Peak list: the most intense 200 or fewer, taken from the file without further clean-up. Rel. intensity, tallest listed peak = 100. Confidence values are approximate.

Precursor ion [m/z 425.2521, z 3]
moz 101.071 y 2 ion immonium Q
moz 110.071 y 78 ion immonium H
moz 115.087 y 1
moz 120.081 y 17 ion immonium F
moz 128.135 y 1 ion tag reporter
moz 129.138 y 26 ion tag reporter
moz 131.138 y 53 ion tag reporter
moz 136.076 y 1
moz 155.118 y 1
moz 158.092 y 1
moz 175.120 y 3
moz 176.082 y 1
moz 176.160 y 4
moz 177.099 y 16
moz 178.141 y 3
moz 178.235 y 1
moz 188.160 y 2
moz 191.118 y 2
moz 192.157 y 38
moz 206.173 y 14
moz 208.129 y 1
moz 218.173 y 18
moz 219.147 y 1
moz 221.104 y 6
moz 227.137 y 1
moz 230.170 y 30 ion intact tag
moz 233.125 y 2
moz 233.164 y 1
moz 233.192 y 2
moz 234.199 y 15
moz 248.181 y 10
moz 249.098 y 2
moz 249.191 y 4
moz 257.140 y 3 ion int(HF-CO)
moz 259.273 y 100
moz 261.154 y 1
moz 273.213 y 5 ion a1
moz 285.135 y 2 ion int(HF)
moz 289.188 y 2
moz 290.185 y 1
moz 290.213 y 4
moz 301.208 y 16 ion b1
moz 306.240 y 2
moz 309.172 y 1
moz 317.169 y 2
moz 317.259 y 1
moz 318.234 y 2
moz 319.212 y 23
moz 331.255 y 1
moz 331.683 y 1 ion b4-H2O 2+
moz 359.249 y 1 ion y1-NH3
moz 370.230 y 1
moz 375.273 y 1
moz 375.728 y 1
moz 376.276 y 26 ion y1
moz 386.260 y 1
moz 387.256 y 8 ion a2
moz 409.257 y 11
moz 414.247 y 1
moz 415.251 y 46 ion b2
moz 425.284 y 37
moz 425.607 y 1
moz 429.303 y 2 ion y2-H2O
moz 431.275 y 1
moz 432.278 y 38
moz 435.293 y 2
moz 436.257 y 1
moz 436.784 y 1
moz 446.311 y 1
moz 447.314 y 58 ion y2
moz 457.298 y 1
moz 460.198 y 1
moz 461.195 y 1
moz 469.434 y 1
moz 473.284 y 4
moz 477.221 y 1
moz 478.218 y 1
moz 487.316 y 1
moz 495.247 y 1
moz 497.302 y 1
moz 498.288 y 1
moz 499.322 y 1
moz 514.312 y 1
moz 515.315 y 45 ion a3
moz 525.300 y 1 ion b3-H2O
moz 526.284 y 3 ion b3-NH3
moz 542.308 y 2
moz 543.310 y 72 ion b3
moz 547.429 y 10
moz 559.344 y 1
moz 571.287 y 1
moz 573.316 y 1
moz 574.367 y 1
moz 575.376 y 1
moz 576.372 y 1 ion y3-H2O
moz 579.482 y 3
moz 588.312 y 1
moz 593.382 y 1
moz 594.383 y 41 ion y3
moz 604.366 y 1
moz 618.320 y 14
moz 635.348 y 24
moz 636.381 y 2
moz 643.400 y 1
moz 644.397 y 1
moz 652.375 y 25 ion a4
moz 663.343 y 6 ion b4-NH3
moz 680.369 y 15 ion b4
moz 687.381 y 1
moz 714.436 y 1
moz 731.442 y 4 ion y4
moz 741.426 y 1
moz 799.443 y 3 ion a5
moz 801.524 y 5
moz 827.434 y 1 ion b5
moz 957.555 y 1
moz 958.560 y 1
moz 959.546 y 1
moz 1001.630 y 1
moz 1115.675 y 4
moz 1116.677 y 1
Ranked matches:
1. [TMT6plex]-ANQHFAK[TMT6plex] [99%]
PTMs: a TMT 6/10/11-plex tag on the N-terminus and a TMT 6/10/11-plex tag on K7
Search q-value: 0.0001
Protein's organism: Bacillus subtilis
Precursor neutral mass: 1272.734 Da
Stretches of unproven order: none

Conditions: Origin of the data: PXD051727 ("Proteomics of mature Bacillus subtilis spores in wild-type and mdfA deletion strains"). The sample was sourced from Bacillus subtilis PY79. Sample details: strain: PY79; material: mature spores; extract: high pH reversed-phase peptide fraction; fraction: 5. The sample was digested using trypsin. Instrument = Orbitrap Fusion.